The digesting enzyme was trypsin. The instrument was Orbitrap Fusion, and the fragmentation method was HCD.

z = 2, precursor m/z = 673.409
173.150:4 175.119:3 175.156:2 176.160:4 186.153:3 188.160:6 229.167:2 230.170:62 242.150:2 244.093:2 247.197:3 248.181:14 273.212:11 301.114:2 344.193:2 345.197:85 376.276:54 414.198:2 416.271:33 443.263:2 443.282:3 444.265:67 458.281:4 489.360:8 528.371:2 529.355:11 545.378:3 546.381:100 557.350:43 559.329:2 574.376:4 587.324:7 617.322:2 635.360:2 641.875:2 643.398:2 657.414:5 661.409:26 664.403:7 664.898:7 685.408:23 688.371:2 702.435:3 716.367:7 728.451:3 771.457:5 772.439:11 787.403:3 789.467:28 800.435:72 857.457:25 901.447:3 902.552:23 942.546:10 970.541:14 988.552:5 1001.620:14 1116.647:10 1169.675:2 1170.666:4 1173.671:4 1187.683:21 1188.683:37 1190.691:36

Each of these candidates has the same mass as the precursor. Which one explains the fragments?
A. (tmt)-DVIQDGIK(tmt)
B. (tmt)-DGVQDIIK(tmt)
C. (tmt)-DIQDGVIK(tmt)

Answer A: (tmt)-DVIQDGIK(tmt). Looking at matched b and y ions, we get 14 for A, 6 for B and 7 for C.

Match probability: 99%
Labelled peaks:
  376.28 y1
  489.36 y2
  546.38 y3
  661.41 y4
  789.47 y5
  902.55 y6
  1001.62 y7
  345.20 b1
  444.27 b2
  557.35 b3
  685.41 b4
  800.44 b5
  857.46 b6
  970.54 b7
  528.37 y3-H2O
  643.40 y4-H2O
  771.46 y5-H2O
  772.44 y5-NH3
  443.26 y6-NH3++
  416.27 a2
  529.36 a3
  657.41 a4
  942.55 a7
  664.40 precursor-H2O++
  664.90 precursor-NH3++
  242.15 int. IQ
  244.09 int. QD
  301.11 int. QDG
  414.20 int. IQDG
  230.17 cleaved tag